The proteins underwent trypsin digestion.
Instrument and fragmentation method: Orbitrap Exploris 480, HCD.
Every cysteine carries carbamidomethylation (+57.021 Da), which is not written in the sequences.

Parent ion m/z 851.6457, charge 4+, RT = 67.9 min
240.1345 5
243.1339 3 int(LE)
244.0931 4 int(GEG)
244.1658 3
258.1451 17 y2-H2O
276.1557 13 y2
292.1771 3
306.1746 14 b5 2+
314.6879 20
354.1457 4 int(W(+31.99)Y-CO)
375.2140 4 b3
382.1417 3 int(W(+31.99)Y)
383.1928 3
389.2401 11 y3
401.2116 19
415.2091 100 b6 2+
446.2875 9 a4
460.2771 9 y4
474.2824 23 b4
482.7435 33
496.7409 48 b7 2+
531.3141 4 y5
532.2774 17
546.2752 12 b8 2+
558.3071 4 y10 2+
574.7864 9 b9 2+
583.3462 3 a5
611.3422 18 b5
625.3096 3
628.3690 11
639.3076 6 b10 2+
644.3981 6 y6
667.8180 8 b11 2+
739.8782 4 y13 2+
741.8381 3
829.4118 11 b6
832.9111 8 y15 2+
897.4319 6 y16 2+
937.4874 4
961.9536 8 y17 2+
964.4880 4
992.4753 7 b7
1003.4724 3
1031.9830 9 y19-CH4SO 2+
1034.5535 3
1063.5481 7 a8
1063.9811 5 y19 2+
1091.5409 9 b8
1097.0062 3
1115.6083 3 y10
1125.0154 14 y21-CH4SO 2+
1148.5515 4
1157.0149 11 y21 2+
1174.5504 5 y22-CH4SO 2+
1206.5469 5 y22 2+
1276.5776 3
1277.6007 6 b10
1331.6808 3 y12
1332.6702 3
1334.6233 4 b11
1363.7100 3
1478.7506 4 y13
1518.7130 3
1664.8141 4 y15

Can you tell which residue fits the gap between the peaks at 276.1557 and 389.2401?
Taking the difference yields 113.0844, in agreement with leucine or isoleucine (L/I), residue mass 113.0841.

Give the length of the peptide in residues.
29 amino acid residues.

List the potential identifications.
RAFVHW(+31.99)YVGEGM(+15.99)EEGEFSEAREDLAALEK
ID confidence: high, 90%

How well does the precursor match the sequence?
m/z (calc) = 851.6438; error = +2.2 ppm.

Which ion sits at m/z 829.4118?
m/z 829.4118 = b6; the first 6 residues (RAFVHW), charge 1+.

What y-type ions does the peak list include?
y2, y3, y4, y5, y6, y10, y12, y13, y15, y16, y17, y19, y21 and y22.

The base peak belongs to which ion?
For m/z 415.2091, the assignment is b6 2+: the first 6 residues (RAFVHW), charge 2+.